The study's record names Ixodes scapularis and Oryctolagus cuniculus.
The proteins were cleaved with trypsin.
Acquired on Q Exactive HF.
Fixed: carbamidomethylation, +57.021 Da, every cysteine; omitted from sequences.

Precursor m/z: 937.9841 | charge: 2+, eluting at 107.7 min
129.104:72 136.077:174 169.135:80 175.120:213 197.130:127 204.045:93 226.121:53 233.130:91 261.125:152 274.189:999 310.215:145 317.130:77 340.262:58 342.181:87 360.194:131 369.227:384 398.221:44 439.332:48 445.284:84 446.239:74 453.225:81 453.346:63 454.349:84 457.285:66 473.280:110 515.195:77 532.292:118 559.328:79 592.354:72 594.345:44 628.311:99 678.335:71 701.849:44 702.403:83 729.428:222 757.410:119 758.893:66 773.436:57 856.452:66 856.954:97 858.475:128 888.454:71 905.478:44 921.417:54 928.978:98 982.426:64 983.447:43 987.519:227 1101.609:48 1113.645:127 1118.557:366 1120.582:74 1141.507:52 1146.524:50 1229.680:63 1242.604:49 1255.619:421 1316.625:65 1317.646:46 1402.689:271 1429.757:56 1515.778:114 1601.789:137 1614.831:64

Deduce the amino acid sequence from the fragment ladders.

Neutral precursor mass: 1873.954 Da, from m/z 937.9841 at charge 2+.

y ladder from the C-terminus, baseline water + proton = 19.018:
y1 175.120: +156.102 = R
y2 274.189: +99.069 = V
y4 446.239: +172.050 = maybe D + G; order not shown
y5 559.328: +113.089 = L/I
y7 729.428: +170.100 = maybe A + V, or G + L/I; order not shown
y8 858.475: +129.047 = E
y9 987.519: +129.044 = E
y10 1118.557: +131.038 = M
y11 1255.619: +137.062 = H
y12 1402.689: +147.070 = F
y13 1515.778: +113.089 = L/I
y14 1614.831: +99.053 = V
Gap between the last y ion and the whole peptide (MH+): 260.13 = maybe L/I + M(+15.99), or P + Y; order not shown

b ions, from the N-terminus, starting at a proton (1.007):
b2 261.125: +260.118 = maybe L/I + M(+15.99), or P + Y; order not shown
b3 360.194: +99.069 = V
b4 473.280: +113.086 = L/I
b6 757.410: +284.130 = maybe F + H; order not shown
b7 888.454: +131.044 = M
b9 1146.524: +258.070 = maybe E + E

From these steps alone: [gap 260.118]VLFHMEE[gap 170.100]L[gap 172.050]VR. Read L as L or I.

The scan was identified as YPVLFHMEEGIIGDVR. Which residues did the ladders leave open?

260.118 = YP (calculated 260.116)
170.100 = GI (calculated 170.106)
172.050 = GD (calculated 172.048)
Peptide mass: 1873.940 Da (calculated).

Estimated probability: 99%
Fragment assignments:
175.120,y1 +R
274.189,y2 +V
446.239,y4 +GD
559.328,y5 +I
729.428,y7 +GI
858.475,y8 +E
987.519,y9 +E
1118.557,y10 +M
1255.619,y11 +H
628.311,y11^2+
1402.689,y12 +F
701.849,y12^2+
1515.778,y13 +L
1614.831,y14 +V
856.452,y15^2+ +P
261.125,b2 +YP
360.194,b3 +V
473.280,b4 +L
757.410,b6 +FH
888.454,b7 +M
1146.524,b9 +EE
1601.789,b14
342.181,b3-H2O
233.130,a2
445.284,a4
928.978,precursor-H2O^2+
169.135,PV-CO internal
197.130,PV internal
310.215,PVL internal
398.221,LFH internal
457.285,PVLF internal
594.345,PVLFH internal
136.077,imm Y
856.954,y15^2+ 13C